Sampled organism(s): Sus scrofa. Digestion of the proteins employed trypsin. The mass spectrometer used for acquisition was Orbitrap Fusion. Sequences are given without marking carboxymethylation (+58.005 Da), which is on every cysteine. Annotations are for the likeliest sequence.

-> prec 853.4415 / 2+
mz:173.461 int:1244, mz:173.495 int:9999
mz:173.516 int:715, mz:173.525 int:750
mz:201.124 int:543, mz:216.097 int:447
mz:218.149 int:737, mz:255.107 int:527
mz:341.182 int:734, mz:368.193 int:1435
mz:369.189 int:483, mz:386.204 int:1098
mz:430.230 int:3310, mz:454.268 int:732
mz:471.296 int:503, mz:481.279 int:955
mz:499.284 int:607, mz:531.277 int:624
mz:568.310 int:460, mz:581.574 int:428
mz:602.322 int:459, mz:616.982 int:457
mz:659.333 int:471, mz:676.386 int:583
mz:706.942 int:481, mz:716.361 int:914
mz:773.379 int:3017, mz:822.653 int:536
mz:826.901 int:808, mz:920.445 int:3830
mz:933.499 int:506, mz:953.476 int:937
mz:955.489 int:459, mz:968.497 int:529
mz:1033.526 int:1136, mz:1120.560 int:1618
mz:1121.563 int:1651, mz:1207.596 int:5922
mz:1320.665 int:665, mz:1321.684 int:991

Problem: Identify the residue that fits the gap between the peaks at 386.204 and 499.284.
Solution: Observed 113.080, residue mass 113.084, matched to leucine or isoleucine (L/I).

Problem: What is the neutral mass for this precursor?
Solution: The m/z less the proton mass (1.00728), all multiplied by 2, is 1704.868 Da.

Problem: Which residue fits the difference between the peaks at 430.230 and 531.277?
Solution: The residue matching the gap of 101.047 is threonine (T), residue mass 101.048.

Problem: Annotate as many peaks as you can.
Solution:
1207.596 → y13
920.445 → y10
430.230 → y4
773.379 → y9
1121.563 → y12 isotope
1120.560 → y12
368.193 → b4-H2O
1033.526 → y11
386.204 → b4
481.279 → b5-H2O
716.361 → y8
218.149 → y2
1320.665 → y14
531.277 → y5
499.284 → b5
201.124 → y2-NH3
933.499 → b9
659.333 → y7
568.310 → b6-H2O
602.322 → y6
216.097 → int(NT)

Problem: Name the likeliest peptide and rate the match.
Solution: LGNTISSLFGGGATPDAK - 99%

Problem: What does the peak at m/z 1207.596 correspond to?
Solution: The peak at m/z 1207.596 is y13: the last 13 residues (SSLFGGGATPDAK), charge 1+.

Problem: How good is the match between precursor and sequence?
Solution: The error is +0.1 ppm relative to the theoretical m/z of 853.4414.

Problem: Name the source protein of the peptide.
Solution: Hypoxia up-regulated protein 1 (HYOU1, A0A8D1FU70), residues 577 to 594 (shared; other genes: 2).

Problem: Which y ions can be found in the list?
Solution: y2, y4, y5, y6, y7, y8, y9, y10, y11, y12, y13 and y14.